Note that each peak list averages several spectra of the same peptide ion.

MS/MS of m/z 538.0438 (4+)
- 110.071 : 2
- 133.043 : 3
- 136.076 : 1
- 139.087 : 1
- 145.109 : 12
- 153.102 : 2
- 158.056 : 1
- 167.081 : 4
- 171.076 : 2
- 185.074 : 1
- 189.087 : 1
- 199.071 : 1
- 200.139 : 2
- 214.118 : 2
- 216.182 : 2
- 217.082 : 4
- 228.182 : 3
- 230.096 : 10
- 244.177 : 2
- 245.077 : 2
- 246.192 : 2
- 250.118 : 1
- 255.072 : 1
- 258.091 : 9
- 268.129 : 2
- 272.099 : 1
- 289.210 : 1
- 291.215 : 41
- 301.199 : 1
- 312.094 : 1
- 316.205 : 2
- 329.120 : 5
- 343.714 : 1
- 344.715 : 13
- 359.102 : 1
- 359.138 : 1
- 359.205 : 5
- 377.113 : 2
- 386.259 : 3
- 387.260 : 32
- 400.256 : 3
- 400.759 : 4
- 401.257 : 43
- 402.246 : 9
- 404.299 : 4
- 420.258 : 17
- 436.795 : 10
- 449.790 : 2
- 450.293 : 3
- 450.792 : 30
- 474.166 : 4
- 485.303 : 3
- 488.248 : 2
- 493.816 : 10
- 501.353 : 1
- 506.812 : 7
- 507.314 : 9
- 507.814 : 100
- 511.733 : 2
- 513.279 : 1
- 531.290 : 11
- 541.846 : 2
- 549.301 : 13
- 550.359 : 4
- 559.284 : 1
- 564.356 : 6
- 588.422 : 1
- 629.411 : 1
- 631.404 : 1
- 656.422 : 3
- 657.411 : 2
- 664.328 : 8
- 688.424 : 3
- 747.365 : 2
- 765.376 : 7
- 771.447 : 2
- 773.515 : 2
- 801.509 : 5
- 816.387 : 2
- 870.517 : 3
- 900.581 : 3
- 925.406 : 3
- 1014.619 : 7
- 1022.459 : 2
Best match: [iTRAQ4plex]-VDK[iTRAQ4plex]GLVNIPC[Carbamidomethyl]TDEEK[iTRAQ4plex] - almost certain
Elemental formula: C84[13C]9H157N22[15N]3O30S; Calculated mass: 2148.1462 Da; Bonds covered: 14 of 14; Protein match: Fructose-bisphosphate aldolase (FBPA, Q7KQL9); Protein's organism: Plasmodium falciparum
Assigned peaks: 133.043 -> imm C(cam); 145.109 -> tag ion; 189.087 -> TD-CO internal; 199.071 -> TD-H2O internal; 214.118 -> VN internal; 216.182 -> a1; 217.082 -> TD internal; 230.096 -> PC[Carbamidomethyl]-CO internal; 244.177 -> b1; 245.077 -> DE internal; 258.091 -> PC[Carbamidomethyl] internal; 291.215 -> y1; 316.205 -> b3++; 344.715 -> b4++; 359.102 -> C[Carbamidomethyl]TD-H2O internal; 359.138 -> PC[Carbamidomethyl]T internal; 359.205 -> b2; 377.113 -> C[Carbamidomethyl]TD internal; 401.257 -> b5++; 402.246 -> y2-H2O; 420.258 -> y2; 450.792 -> b6++; 474.166 -> PC[Carbamidomethyl]TD internal; 507.814 -> b7++; 511.733 -> y7++; 531.290 -> y3-H2O; 549.301 -> y3; 564.356 -> b8++; 631.404 -> b3; 664.328 -> y4; 688.424 -> b4; 747.365 -> y5-H2O; 765.376 -> y5; 773.515 -> a5; 801.509 -> b5; 900.581 -> b6; 925.406 -> y6; 1014.619 -> b7; 1022.459 -> y7

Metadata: Sample species: Plasmodium falciparum. Frag. method: HCD.